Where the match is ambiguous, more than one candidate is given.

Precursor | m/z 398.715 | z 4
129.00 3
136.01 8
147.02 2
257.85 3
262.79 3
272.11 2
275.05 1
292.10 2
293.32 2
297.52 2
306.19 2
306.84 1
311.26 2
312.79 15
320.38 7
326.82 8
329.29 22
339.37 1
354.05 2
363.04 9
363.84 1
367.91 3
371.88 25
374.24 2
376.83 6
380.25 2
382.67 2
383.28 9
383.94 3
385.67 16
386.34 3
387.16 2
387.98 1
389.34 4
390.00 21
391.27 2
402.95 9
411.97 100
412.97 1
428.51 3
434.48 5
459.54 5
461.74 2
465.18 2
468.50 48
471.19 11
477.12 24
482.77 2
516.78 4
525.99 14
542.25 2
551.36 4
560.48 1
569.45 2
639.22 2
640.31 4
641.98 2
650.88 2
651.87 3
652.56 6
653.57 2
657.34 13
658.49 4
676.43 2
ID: YKYSDLGLTFKEK [almost certain, 99%]
Modified residues: none; Bond coverage: 6 of 12; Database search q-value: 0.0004; Neutral mass: 1590.831 Da; Stretches of unproven order: Y1-S4, F10-K13
Interpreted peaks:
- 411.97: y7++
- 468.50: y8++
- 329.29: b5++
- 385.67: b6++
- 312.79: y8+++
- 525.99: y9++
- 657.34: b5
- 471.19: b8++ or y12-H2O+++
- 383.28: y6++
- 402.95: y7-H2O++
- 326.82: y5++
- 652.56: y5
- 640.31: b5-NH3
- 551.36: y4
- 658.49: b5 M+1
- 653.57: y5 M+1

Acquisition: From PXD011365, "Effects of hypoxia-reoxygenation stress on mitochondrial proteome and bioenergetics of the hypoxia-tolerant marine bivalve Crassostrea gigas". This one is from Magallana gigas. Protease: trypsin. Fragmentation: CID. Expect fragment mass errors of up to 0.5 m/z.